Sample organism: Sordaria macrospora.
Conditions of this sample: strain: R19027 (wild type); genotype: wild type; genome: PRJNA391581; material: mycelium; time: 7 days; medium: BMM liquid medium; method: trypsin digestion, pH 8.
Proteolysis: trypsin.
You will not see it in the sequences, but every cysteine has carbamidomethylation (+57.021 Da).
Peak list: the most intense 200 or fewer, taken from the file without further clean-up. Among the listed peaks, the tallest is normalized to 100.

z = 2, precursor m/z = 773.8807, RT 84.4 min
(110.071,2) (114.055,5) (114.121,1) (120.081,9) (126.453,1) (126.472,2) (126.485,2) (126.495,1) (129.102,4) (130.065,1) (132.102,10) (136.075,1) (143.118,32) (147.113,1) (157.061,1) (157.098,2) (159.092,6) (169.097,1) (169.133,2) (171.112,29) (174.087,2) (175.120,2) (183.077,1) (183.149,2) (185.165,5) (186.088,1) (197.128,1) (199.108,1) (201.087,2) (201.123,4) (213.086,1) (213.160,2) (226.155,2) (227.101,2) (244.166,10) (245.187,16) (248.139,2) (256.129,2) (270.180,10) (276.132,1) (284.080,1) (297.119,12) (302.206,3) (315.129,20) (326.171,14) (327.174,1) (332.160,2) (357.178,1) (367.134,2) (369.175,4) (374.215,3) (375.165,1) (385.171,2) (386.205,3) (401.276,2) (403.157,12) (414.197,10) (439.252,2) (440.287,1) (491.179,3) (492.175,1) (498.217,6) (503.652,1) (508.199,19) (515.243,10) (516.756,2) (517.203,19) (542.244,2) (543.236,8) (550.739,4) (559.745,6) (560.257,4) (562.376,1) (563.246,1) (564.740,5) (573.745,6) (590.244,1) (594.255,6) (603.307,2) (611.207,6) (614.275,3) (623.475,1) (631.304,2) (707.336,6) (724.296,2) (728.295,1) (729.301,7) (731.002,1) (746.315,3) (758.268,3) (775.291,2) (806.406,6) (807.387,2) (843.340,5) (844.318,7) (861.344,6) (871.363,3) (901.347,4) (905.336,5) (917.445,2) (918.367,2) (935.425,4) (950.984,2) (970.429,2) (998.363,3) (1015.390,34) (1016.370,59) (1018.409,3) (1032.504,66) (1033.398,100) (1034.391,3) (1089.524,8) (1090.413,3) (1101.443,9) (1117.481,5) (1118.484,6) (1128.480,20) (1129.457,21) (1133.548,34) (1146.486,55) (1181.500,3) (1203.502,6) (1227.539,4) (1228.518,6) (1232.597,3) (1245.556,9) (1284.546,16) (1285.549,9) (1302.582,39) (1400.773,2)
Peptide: QFFHADDGDIVGLL, 0.99
Elemental formula: C71H103N17O22; Calculated monoisotopic mass: 1545.7464 Da; Matched intensity: 61%; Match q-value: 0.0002; Species: Sordaria macrospora
Fragment annotation: 132.10 (y1), 245.19 (y2), 302.21 (y3), 401.28 (y4), 276.13 (b2), 560.26 (b4), 631.30 (b5), 746.32 (b6), 861.34 (b7), 918.37 (b8), 1033.40 (b9), 517.20 (b9(2+)), 1146.49 (b10), 573.75 (b10(2+)), 1245.56 (b11), 1302.58 (b12), 542.24 (b4-H2O), 543.24 (b4-NH3), 614.28 (b5-NH3), 729.30 (b6-NH3), 843.34 (b7-H2O), 844.32 (b7-NH3), 901.35 (b8-NH3), 1015.39 (b9-H2O), 1016.37 (b9-NH3), 508.20 (b9-H2O(2+)), 1128.48 (b10-H2O), 1129.46 (b10-NH3), 564.74 (b10-H2O(2+)), 1227.54 (b11-H2O), 1228.52 (b11-NH3), 1284.55 (b12-H2O), 248.14 (a2), 1118.48 (a10), 129.10 (int. VG-CO), 143.12 (int. GL-CO), 157.10 (int. VG), 171.11 (int. GL), 185.17 (int. IV-CO), 213.16 (int. IV), 270.18 (int. IVG), 110.07 (imm. H), 120.08 (imm. F), 1285.55 (b12-H2O M+1)